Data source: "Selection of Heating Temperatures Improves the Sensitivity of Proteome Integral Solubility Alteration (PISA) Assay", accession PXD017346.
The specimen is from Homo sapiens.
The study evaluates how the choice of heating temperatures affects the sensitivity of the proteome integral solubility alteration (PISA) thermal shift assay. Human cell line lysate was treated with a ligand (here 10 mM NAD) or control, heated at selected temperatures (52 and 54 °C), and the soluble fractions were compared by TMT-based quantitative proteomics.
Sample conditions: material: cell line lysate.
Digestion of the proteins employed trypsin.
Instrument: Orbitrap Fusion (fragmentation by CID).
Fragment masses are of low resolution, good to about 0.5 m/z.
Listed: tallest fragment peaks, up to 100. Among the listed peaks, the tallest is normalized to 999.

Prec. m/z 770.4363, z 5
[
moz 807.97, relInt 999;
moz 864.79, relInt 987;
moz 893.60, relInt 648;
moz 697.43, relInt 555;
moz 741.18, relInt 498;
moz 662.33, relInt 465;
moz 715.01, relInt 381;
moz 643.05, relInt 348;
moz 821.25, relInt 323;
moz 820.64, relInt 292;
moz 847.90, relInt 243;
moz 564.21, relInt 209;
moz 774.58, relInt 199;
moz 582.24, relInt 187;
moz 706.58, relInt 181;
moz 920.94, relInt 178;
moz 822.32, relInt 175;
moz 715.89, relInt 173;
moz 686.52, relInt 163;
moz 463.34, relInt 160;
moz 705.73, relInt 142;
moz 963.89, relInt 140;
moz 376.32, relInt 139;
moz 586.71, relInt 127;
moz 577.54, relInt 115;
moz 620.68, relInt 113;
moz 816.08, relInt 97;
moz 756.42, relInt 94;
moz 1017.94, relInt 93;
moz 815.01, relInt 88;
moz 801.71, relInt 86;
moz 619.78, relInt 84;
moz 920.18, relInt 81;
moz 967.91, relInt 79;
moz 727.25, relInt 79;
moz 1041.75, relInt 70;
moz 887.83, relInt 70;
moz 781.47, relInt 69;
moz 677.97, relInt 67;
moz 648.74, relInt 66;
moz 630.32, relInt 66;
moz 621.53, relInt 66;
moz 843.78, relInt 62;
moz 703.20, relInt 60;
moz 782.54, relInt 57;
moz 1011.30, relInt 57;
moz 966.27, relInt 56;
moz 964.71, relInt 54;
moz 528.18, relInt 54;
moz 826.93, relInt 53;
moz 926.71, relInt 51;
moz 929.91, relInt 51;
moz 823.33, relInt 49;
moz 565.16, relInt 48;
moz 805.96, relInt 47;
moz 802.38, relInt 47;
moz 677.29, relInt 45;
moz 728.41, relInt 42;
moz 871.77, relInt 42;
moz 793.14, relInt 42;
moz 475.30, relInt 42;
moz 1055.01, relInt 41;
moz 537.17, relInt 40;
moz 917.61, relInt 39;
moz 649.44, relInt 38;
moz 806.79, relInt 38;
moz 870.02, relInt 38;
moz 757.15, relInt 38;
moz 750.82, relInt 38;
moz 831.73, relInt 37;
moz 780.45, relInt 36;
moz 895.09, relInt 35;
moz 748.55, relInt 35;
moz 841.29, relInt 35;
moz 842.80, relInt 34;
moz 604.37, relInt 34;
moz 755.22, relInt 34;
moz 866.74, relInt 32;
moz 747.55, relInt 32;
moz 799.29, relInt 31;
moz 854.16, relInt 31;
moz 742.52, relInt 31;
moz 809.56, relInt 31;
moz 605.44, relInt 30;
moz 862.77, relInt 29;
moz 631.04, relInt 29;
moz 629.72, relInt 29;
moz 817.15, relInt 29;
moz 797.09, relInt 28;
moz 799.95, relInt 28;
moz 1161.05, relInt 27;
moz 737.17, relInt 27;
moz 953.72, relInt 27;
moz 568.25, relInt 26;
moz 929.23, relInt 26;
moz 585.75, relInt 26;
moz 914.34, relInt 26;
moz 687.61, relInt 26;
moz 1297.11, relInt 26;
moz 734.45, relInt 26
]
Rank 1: [TMT6plex]-K[TMT6plex]VPEPEAIPPNILSYLVTGISVNC[Carbamidomethyl]AYTSK[TMT6plex] (98%)
Chemical formula: C167[13C]12H290N37[15N]3O50S
Error: +1.0 ppm
Share of listed intensity explained: 17%
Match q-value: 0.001
Species: Homo sapiens
Neutral mass: 3847.145 Da
Order not fixed by the main ion series: K1-V2, P3-I8, P9-N11, I12-L16, V17-T18, G19-Y26
Explained peaks:
- 376.32: y1 +K[TMT6plex]
- 463.34: y2 +S
- 564.21: y3 +T
- 715.01: y11^2
- 815.01: y13^2 +VT
- 686.52: b2 +[TMT6plex]-K[TMT6plex]V
- 662.33: b8^2
- 816.08: b11^2 +PPN
- 963.89: b14-H2O^2
- 565.16: y3 isotope
- 687.61: b2 isotope